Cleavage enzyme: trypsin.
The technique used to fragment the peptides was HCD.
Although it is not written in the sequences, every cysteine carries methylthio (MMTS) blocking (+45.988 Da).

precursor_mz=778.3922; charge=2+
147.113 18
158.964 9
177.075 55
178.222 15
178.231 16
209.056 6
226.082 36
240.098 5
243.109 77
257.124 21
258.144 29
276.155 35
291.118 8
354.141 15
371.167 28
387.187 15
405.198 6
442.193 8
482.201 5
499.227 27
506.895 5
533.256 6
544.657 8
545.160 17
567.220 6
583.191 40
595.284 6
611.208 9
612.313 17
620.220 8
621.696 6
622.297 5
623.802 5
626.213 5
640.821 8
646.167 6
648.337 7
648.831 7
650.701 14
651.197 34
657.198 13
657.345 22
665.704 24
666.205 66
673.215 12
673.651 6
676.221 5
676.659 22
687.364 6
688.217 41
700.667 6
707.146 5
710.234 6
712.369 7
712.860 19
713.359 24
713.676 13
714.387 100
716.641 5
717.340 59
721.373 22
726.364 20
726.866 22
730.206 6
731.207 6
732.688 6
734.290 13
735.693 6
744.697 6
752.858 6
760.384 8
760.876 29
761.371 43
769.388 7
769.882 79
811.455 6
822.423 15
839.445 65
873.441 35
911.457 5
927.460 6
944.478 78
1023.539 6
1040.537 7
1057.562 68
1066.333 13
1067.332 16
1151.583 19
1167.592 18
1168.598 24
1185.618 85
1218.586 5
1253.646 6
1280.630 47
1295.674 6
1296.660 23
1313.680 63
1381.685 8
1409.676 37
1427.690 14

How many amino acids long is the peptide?
13 amino acid residues.

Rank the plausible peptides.
NQQQIARPSQEEK
How sure: near certain

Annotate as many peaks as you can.
147.113,y1 +K
276.155,y2 +E
405.198,y3 +E
533.256,y4 +Q
717.340,y6 +PS
873.441,y7 +R
944.478,y8 +A
1057.562,y9 +I
1185.618,y10 +Q
1313.680,y11 +Q
657.345,y11++
721.373,y12++ +Q
243.109,b2 +NQ
371.167,b3 +Q
499.227,b4 +Q
612.313,b5 +I
839.445,b7 +AR
1023.539,b9 +PS
1151.583,b10 +Q
1280.630,b11 +E
640.821,b11++
1409.676,b12 +E
258.144,y2-H2O
387.187,y3-H2O
927.460,y8-NH3
1040.537,y9-NH3
1168.598,y10-NH3
1295.674,y11-H2O
1296.660,y11-NH3
648.337,y11-H2O++
648.831,y11-NH3++
712.369,y12-H2O++
712.860,y12-NH3++
226.082,b2-NH3
354.141,b3-NH3
482.201,b4-NH3
595.284,b5-NH3
822.423,b7-NH3
811.455,a7
1381.685,a12
769.388,precursor-H2O++
769.882,precursor-NH3++
257.124,internal QQ
442.193,internal PSQE
713.359,y12-NH3++ isotope

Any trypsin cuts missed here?
No missed cleavages.

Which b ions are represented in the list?
b2, b3, b4, b5, b7, b9, b10, b11 and b12.

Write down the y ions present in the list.
y1, y2, y3, y4, y6, y7, y8, y9, y10, y11 and y12.

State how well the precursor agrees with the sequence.
Calculated m/z: 778.3948; error: -3.3 ppm.